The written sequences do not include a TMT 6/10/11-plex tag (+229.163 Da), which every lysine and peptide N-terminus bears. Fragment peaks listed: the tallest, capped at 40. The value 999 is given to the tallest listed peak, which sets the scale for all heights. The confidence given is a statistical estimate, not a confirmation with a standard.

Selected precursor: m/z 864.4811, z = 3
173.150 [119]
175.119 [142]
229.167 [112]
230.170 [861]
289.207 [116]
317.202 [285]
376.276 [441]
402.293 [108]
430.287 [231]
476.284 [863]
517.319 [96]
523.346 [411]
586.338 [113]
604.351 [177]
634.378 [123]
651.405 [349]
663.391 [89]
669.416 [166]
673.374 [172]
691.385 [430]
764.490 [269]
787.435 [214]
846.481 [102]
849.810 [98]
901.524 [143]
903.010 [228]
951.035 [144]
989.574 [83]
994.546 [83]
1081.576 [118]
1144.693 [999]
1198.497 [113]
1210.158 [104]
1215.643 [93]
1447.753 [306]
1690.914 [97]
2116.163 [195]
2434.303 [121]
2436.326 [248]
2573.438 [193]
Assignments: 175.119 is y1, 476.284 is y4, 787.435 is y7, 1144.693 is y8, 1690.914 is y14, 951.035 is y16^2, 994.546 is y17^2, 1081.576 is y19^2, 317.202 is b1, 430.287 is b2, 517.319 is b3, 604.351 is b4, 691.385 is b5, 901.524 is b7, 1447.753 is b13, 903.010 is b14^2, 2116.163 is b17, 586.338 is b4-18, 673.374 is b5-18, 1215.643 is b11-18, 289.207 is a1, 402.293 is a2, 663.391 is a5, 669.416 is int. VDKP, 230.170 is cleaved tag
Assignment: SISSSPISSGTVDKPVDLSTR [confident, 99%]
Modifications: only the fixed ones
Formula: C105[13C]8H193N27[15N]2O39
Calculated monoisotopic mass: 2590.4220 Da
Backbone bonds with an ion: 10 of 20
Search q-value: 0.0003
Protein's organism: Canis lupus
Order taken from the database: P6-I7, S8-D13, P15-D17, L18-T20

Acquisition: The sample material stems from Canis lupus familiaris. Recorded for this sample: strain: MDCK-II. Enzyme used for proteolysis: trypsin. Acquired on Orbitrap Fusion Lumos.